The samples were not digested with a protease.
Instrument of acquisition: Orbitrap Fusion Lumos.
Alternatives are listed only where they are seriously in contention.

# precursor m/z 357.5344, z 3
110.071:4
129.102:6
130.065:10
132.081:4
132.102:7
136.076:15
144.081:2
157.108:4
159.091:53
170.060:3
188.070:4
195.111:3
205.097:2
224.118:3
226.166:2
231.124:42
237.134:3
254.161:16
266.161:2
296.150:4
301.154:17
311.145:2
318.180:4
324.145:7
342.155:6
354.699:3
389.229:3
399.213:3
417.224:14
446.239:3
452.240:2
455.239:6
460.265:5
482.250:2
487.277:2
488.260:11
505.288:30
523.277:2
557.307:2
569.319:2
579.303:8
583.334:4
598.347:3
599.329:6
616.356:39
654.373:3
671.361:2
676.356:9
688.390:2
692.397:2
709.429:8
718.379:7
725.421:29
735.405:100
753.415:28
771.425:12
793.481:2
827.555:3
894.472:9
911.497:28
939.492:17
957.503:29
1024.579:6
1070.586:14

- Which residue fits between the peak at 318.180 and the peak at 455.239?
  gap=137.059; residue=histidine (H); residue mass=137.059

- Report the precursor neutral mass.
  M = (m/z − 1.00728) × 3 = 1069.581 Da.

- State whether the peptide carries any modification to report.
  No, there is none to report.

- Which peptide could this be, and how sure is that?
  RPYAKHWL (confidence 99%)

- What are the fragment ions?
  y1 +L at 132.102, y2 +W at 318.180, y3 +H at 455.239, y4 +K at 583.334, y5 +A at 654.373, b2 +RP at 254.161, b3 +Y at 417.224, b4 +A at 488.260, b5 +K at 616.356, b6 +H at 753.415, b7 +W at 939.492, b2-NH3 at 237.134, b3-H2O at 399.213, b5-H2O at 598.347, b5-NH3 at 599.329, b6-H2O at 735.405, a2 at 226.166, a3 at 389.229, a4 at 460.265, a6 at 725.421, a7 at 911.497, parent at 1070.586, KH internal at 266.161, HW-CO internal at 296.150, HW internal at 324.145, KHW internal at 452.240, AKHW internal at 523.277, H immonium at 110.071, Y immonium at 136.076, W immonium at 159.091

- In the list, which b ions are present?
  b2, b3, b4, b5, b6 and b7.

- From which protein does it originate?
  DNA-dependent protein kinase catalytic subunit (PRKDC, P78527), residues 2158 to 2165.

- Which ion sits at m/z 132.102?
  What appears at m/z 132.102 is y1, namely the last residue (L), charge 1+.